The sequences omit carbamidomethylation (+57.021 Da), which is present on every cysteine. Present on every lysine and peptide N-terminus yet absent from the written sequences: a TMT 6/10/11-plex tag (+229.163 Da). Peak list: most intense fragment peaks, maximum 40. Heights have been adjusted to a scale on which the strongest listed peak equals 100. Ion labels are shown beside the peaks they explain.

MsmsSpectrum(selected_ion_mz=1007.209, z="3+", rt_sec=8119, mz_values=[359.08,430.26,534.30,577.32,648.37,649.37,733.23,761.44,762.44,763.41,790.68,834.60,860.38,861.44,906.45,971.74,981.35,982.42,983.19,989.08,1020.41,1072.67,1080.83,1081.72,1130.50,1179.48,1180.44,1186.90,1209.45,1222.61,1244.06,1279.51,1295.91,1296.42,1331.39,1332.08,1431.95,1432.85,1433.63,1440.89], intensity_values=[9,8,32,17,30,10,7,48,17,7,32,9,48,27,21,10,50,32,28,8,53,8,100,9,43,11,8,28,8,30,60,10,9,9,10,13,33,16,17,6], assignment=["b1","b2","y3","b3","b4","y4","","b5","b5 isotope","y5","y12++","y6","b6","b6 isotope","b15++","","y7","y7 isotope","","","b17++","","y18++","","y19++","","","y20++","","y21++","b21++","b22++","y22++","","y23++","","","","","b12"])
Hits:
1) EAFAIVPVSPAEVRDLDFANDASK (firm)
Chemical formula: C130[13C]8H217N31[15N]2O42; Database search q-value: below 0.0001; From protein: Inositol 1,4,5-trisphosphate-gated calcium channel ITPR1 (Itpr1, P11881); Position in protein: 428-451; Measured neutral mass: 3018.605 Da

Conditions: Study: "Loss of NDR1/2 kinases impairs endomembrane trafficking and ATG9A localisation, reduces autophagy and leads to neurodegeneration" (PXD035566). Sample origin: Mus musculus. Recorded for this sample: strain: C57BL/6J background; material: hippocampus; time: postnatal day 20; extract: total proteome (phospho-enrichment flow-through), high-pH reversed-phase fraction; tmt mix: 5 control and 5 Ndr1/2 double knockout hippocampi; fraction: high-pH fraction 4. The protein sample was treated with trypsin for digestion. The instrument was Orbitrap Eclipse, and the fragmentation method was CID. Fragment masses are of low resolution, good to about 0.5 m/z.